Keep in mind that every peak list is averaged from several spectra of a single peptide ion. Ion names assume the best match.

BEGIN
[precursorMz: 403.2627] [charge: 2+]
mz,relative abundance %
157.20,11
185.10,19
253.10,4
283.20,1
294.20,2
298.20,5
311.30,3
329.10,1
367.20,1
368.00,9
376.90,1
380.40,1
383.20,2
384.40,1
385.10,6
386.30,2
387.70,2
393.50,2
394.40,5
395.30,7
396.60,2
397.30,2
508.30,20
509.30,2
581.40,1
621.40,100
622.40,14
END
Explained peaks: y2 +FK at 294.20, y3 +T at 395.30, y4 +I at 508.30, y5 +L at 621.40, y5++ at 311.30, y6++ +L at 368.00, b2 +AL at 185.10, b3 +L at 298.20, a2 at 157.20, y4 M+1 at 509.30, y5 M+1 at 622.40
Likeliest peptide: ALLITFK
Certainty: almost certain
Elemental formula: C40H68N8O9
Share of listed intensity explained: 85%
Protein match: Chromodomain helicase hrp3 (hrp3, O14139)
Location: 1069-1075
Taxon: Schizosaccharomyces pombe

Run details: Taxonomy: Schizosaccharomyces pombe. Acquired with CID fragmentation. Fragments were measured at unit resolution, so match them within 0.5 m/z.